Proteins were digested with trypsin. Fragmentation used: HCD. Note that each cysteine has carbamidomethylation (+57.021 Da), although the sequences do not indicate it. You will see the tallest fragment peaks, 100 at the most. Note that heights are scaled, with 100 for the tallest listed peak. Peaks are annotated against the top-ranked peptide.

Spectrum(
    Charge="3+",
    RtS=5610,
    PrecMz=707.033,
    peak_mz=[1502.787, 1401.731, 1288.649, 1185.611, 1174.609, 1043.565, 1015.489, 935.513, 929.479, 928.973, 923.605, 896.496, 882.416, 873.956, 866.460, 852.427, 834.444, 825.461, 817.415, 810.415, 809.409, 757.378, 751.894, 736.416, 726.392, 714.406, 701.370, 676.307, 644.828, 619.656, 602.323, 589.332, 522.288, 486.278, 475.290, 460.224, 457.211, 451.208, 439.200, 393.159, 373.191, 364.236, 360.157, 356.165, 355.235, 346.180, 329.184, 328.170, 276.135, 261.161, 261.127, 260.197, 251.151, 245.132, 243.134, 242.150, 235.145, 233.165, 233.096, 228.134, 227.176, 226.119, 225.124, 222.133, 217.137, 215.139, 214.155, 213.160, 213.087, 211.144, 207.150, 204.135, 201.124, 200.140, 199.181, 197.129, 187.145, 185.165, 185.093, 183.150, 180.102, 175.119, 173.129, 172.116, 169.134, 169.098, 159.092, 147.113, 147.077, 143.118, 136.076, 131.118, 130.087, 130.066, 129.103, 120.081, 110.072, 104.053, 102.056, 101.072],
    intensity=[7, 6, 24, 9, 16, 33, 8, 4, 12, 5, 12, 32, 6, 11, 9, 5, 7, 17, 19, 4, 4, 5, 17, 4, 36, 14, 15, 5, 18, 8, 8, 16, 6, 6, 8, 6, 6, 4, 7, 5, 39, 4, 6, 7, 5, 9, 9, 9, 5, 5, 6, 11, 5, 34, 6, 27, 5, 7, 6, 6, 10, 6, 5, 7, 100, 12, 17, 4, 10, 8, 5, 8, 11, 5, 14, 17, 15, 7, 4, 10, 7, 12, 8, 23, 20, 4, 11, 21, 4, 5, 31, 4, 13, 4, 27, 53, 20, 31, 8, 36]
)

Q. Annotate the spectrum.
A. {"147.113": "y1", "260.197": "y2", "475.290": "y4", "589.332": "y5", "726.392": "y6", "825.461": "y7", "896.496": "y8", "1043.565": "y9", "522.288": "y9²⁺", "1174.609": "y10", "1288.649": "y11", "644.828": "y11²⁺", "1401.731": "y12", "701.370": "y12²⁺", "1502.787": "y13", "751.894": "y13²⁺", "817.415": "y14²⁺", "873.956": "y15²⁺", "245.132": "b2", "373.191": "b3", "486.278": "b4", "129.103": "y1-H2O", "130.087": "y1-NH3", "928.973": "y16-H2O²⁺", "929.479": "y16-NH3²⁺", "356.165": "b3-NH3", "757.378": "b13-NH3²⁺", "217.137": "a2", "187.145": "internal TI-CO", "197.129": "internal TI-H2O", "200.140": "internal IN-CO", "214.155": "internal LQ-CO", "215.139": "internal TI", "228.134": "internal IN", "233.096": "internal MT", "242.150": "internal LQ", "328.170": "internal LMT-H2O", "329.184": "internal TIN", "346.180": "internal LMT", "355.235": "internal LQL", "393.159": "internal NMF", "460.224": "internal MTIN", "101.072": "imm(Q)", "104.053": "imm(M)", "110.072": "imm(H)", "120.081": "imm(F)"}

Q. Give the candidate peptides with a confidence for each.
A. {"MLQLMTINMFAVHNSQLK": "99%"}

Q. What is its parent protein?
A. Telomerase-binding protein EST1A (SMG6, Q86US8), residues 939 to 956.

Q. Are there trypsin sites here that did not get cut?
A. No site was missed.

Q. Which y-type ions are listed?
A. y1, y2, y4, y5, y6, y7, y8, y9, y10, y11, y12, y13, y14 and y15.

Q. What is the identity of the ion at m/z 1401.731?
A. The m/z 1401.731 peak is y12, meaning the last 12 residues (INMFAVHNSQLK), charge 1+.